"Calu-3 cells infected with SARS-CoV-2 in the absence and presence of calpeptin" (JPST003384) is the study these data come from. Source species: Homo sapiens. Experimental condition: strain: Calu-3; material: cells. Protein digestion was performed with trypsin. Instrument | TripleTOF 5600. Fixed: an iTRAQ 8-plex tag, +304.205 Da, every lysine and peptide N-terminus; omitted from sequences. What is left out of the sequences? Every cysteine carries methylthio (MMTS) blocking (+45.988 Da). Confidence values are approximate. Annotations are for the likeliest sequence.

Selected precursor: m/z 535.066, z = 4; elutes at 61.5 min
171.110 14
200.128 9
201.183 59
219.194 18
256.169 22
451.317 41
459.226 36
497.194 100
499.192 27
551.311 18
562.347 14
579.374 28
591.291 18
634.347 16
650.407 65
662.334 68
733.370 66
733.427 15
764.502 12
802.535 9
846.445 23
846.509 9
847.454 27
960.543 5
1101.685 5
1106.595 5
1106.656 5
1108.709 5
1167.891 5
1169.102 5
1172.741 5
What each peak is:
451.317  y1+ +K
579.374  y2+ +Q
650.407  y3+ +A
662.334  b4+
733.370  b5+ +A
846.445  b6+ +I
562.347  y2-NH3+
Candidate: NDGAAILAAVSSIAQK
How sure: 90%
Alternative assignments: none
Mods: only the fixed ones
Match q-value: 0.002
Taxon: Homo sapiens